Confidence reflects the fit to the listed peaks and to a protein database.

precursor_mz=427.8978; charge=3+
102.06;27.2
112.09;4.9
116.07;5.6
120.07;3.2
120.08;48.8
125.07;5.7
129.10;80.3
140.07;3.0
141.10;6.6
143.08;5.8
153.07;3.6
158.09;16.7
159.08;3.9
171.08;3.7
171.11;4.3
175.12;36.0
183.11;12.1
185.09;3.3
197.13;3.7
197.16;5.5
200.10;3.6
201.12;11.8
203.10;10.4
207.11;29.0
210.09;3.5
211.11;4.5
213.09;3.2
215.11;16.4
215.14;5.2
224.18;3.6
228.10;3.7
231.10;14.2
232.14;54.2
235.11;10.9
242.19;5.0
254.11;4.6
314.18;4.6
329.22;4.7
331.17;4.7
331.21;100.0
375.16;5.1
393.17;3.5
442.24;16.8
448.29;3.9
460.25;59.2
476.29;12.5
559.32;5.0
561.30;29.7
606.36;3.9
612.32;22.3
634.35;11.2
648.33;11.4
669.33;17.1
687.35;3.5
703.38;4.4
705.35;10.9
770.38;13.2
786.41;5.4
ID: KLSFTGSTEVGR 0.99
Modified residues: none; Chemical formula: C55H92N16O19; Theoretical neutral mass: 1280.6725 Da; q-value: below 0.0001; Measured neutral mass: 1280.672 Da; Order taken from the database: K1-L2
Identified fragments:
mz,ion
175.12,y1 +R
232.14,y2 +G
331.21,y3 +V
460.25,y4 +E
561.30,y5 +T
648.33,y6 +S
705.35,y7 +G
242.19,b2 +KL
329.22,b3 +S
476.29,b4 +F
634.35,b6 +TG
158.09,y1-NH3
215.11,y2-NH3
314.18,y3-NH3
442.24,y4-H2O
224.18,b2-H2O
559.32,b5-H2O
703.38,b7-H2O
448.29,a4
606.36,a6
159.08,TG internal
183.11,LS-H2O internal
201.12,LS internal
203.10,TE-CO internal
207.11,SF-CO internal
213.09,TE-H2O internal
231.10,TE internal
235.11,SF internal
393.17,SFTG internal
102.06,E immonium
112.09,R-NH3 immonium
120.08,F immonium

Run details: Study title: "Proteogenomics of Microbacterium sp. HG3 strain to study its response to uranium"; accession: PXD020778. The biological material was derived from Microbacterium sp. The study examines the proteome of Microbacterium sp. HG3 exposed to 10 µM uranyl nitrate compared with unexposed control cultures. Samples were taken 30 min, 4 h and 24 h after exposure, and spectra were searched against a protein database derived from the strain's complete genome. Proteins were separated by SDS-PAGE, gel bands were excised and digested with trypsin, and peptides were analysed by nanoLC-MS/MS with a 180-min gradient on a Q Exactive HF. The sample: strain: HG3. Proteolytic enzyme: trypsin. Recorded on Q Exactive HF.